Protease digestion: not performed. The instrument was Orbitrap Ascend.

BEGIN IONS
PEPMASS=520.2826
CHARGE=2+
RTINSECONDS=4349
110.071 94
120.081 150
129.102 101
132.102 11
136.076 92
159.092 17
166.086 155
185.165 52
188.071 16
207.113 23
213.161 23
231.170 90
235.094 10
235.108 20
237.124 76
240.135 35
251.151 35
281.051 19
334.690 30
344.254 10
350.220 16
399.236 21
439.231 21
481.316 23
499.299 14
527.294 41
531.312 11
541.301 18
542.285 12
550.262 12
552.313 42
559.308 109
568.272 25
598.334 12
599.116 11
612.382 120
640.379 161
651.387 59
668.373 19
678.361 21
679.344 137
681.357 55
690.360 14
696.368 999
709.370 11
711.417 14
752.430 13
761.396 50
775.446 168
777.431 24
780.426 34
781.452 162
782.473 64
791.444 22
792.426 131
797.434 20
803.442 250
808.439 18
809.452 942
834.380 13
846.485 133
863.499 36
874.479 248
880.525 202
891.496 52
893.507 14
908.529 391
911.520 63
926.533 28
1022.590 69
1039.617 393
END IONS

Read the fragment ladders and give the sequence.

In neutral form, the 2+ precursor at m/z 520.2826 has a mass of 1038.551 Da.

y-ion series, C-terminus onward, starting at 19.018 (water plus a proton):
y1 166.086: +147.068 = F
y2 237.124: +71.038 = A
y 797.434: +560.310 = a stretch of undetermined residues
Intact peptide (MH+) less the final y ion: 242.12 = a gap (could be E + L/I, or K + N, in either order)

Reading the b ions from the N-terminus, with a proton (1.007) as the start:
b 399.236: +398.229 = a stretch of undetermined residues
b 527.294: +128.058 = Q
b 640.379: +113.085 = L/I
b 803.442: +163.063 = Y
b 874.479: +71.037 = A
End of the b ladder to MH+ - H2O: 147.07 = F

From b 399.236, y 797.434 and the neutral mass: 156.10 = R

Sequence with mass gaps: <gap 242.12>RQLYAF. I and L are not distinguished.

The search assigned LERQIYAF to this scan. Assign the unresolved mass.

LE weighs 242.127, for the gap of 242.12.
The whole peptide comes to 1038.550 Da, against 1038.551 measured.

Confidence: 0.99
Peak assignments: 166.086 -> y(1), 237.124 -> y(2), 797.434 -> y(6), 399.236 -> b(3), 527.294 -> b(4), 640.379 -> b(5), 803.442 -> b(6), 874.479 -> b(7), 499.299 -> a(4), 612.382 -> a(5), 775.446 -> a(6), 846.485 -> a(7), 120.081 -> immonium F, 136.076 -> immonium Y
Looks chimeric with: KESTLHLVL (2+), giving 132.102 -> y(1), 231.170 -> y(2), 344.254 -> y(3), 481.316 -> y(4), 559.308 -> b(5), 696.368 -> b(6), 782.473 -> y(7), 809.452 -> b(7), 911.520 -> y(8)